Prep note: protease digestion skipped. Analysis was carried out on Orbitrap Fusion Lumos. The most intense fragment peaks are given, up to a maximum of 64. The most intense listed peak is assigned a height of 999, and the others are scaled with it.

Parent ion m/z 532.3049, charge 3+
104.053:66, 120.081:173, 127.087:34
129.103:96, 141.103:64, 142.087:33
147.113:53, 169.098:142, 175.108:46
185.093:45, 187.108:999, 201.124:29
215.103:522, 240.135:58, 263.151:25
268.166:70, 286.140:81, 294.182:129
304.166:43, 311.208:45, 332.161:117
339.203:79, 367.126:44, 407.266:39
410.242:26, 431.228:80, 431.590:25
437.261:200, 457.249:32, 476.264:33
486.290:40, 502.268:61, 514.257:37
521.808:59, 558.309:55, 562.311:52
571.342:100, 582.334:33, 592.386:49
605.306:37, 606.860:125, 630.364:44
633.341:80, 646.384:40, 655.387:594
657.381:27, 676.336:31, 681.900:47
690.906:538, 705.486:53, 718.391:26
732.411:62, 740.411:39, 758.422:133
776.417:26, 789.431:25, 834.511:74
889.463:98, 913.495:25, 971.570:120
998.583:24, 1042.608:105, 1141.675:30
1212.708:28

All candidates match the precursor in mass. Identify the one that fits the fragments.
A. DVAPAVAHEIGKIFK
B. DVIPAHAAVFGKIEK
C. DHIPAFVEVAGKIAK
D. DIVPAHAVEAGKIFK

Candidate A, DVAPAVAHEIGKIFK.

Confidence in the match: confident
Peak annotations:
y(1): 147.113
y(2): 294.182
y(3): 407.266
y(5): 592.386
y(7): 834.511
y(8): 971.570
y(8)(2+): 486.290
y(9): 1042.608
y(9)(2+): 521.808
y(10): 1141.675
y(10)(2+): 571.342
y(11): 1212.708
y(11)(2+): 606.860
y(12)(2+): 655.387
y(12)(3+): 437.261
y(13)(2+): 690.906
b(2): 215.103
b(3): 286.140
b(10)(2+): 502.268
y(1)-H2O: 129.103
y(12)-H2O(2+): 646.384
y(13)-H2O(2+): 681.900
a(2): 187.108
int(AP-CO): 141.103
int(AP): 169.098
int(APA): 240.135
int(VAP): 268.166
int(VAPA): 339.203
int(PAVAH): 476.264
int(PAVAHE): 605.306
imm F: 120.081